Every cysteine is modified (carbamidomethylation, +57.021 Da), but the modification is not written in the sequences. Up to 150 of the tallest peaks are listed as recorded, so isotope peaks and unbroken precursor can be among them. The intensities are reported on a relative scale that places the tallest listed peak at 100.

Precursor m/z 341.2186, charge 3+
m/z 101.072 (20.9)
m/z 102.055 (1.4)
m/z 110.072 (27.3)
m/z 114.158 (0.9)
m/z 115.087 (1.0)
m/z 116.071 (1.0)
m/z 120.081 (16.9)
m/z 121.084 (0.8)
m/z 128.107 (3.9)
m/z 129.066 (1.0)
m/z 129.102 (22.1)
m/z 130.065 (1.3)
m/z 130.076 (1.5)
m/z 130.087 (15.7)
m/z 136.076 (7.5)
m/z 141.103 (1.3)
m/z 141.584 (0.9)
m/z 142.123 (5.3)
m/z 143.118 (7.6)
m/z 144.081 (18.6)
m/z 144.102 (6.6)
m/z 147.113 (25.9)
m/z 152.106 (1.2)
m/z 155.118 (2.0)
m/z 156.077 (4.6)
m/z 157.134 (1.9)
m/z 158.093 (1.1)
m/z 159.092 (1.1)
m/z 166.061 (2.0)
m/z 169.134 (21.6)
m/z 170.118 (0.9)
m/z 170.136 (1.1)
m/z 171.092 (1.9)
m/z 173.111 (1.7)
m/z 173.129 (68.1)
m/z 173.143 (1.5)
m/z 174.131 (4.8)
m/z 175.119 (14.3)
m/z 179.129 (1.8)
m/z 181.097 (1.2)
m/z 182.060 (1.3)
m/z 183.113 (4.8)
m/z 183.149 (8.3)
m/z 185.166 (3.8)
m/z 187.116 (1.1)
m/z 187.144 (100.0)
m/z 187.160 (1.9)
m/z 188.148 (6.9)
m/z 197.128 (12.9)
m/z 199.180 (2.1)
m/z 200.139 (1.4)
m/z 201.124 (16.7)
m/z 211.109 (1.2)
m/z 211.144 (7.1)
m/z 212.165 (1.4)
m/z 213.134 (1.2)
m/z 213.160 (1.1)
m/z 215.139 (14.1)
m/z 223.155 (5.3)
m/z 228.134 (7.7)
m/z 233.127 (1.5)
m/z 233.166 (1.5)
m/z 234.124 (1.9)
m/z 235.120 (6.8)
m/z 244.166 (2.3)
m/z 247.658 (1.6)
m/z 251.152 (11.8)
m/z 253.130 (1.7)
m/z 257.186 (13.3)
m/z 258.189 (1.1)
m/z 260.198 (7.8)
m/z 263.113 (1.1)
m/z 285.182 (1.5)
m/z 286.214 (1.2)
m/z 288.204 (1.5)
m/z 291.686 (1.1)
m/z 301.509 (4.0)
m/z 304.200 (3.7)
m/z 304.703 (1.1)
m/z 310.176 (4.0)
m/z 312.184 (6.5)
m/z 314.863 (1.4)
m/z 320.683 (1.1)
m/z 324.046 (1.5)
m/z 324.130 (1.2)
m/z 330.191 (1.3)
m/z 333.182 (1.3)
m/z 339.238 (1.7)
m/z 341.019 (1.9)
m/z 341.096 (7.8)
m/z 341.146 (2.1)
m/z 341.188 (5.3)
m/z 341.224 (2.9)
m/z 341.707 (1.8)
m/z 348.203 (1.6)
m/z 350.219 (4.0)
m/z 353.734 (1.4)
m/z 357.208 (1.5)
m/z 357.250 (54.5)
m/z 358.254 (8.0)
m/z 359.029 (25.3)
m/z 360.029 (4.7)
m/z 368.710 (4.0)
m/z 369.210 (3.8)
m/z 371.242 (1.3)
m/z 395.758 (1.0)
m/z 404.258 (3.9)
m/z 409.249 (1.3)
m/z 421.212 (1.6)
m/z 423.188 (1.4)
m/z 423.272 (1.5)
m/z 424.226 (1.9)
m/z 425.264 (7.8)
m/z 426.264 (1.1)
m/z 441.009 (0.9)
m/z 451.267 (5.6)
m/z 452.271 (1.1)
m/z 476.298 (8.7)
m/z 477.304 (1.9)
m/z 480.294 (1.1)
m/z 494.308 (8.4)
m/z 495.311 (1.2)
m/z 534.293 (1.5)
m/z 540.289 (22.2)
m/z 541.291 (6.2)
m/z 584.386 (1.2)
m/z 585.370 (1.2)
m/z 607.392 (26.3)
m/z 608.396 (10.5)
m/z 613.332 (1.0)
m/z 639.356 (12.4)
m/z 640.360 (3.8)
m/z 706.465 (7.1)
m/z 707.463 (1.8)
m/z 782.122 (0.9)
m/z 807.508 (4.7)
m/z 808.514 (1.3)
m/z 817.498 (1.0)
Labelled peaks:
mz,ion
147.113,y(1)
260.198,y(2)
357.250,y(3)
179.129,y(3)^2
494.308,y(4)
247.658,y(4)^2
607.392,y(5)
304.200,y(5)^2
706.465,y(6)
353.734,y(6)^2
807.508,y(7)
404.258,y(7)^2
215.139,b(2)
129.102,y(1)-H2O
130.087,y(1)-NH3
339.238,y(3)-H2O
476.298,y(4)-H2O
197.128,b(2)-H2O
187.144,a(2)
348.203,int LHP
350.219,int VLH
451.267,int TVLH
110.072,imm. H
188.148,a(2) 13C
304.703,y(5)^2 13C
358.254,y(3) 13C
452.271,int TVLH 13C
477.304,y(4)-H2O 13C
495.311,y(4) 13C
608.396,y(5) 13C
707.463,y(6) 13C
808.514,y(7) 13C
Call: TLTVLHPLK - very high
Modified residues: none | Formula: C48H84N12O12 | Monoisotopic mass: 1020.6332 Da | Matched intensity: 44% | Backbone bonds with an ion: 7 of 8 | Measured neutral mass: 1020.634 Da | Order not fixed by the main ion series: T1-L2

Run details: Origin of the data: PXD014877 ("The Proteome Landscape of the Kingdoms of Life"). Conditions of this sample: organism: Gallus gallus; fraction: high-pH fraction 7. Digestion of the proteins employed trypsin. Peptides were fragmented with HCD and the spectra were recorded on Q Exactive.